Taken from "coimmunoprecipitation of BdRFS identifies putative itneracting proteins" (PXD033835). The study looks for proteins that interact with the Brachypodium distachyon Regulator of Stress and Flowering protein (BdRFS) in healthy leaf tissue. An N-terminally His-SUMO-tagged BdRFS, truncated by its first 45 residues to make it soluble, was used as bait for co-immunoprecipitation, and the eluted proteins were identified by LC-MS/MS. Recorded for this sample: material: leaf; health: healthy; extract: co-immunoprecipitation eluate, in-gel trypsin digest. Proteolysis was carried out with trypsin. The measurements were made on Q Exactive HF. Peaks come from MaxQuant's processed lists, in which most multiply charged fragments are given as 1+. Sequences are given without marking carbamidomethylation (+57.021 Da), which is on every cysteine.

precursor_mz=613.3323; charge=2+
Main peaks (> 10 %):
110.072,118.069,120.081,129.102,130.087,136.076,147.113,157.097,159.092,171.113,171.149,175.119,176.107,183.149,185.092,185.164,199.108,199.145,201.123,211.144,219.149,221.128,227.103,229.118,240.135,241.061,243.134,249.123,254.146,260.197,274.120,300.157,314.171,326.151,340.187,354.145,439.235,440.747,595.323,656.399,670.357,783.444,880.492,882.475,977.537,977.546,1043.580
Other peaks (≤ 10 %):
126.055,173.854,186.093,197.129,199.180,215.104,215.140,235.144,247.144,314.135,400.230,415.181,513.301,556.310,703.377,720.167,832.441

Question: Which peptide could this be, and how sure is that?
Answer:
1. FTPPLFTFQK [confident, 99%]

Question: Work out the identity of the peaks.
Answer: {"imm. F": 120.081, "y1-H2O": 129.102, "y1-NH3": 130.087, "y1": 147.113, "a2": 221.128, "b2": 249.123, "y7++": 440.747, "b5": 556.310, "y5": 670.357, "b6": 703.377, "y6": 783.444, "y7": 880.492, "y8": 977.546}

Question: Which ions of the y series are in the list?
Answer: y1, y5, y6, y7 and y8.

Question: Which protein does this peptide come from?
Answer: DNA-directed RNA polymerase subunit alpha (rpoA, A0A0Q3H5L1), residues 246 to 255; number of other genes with the same peptide: 1.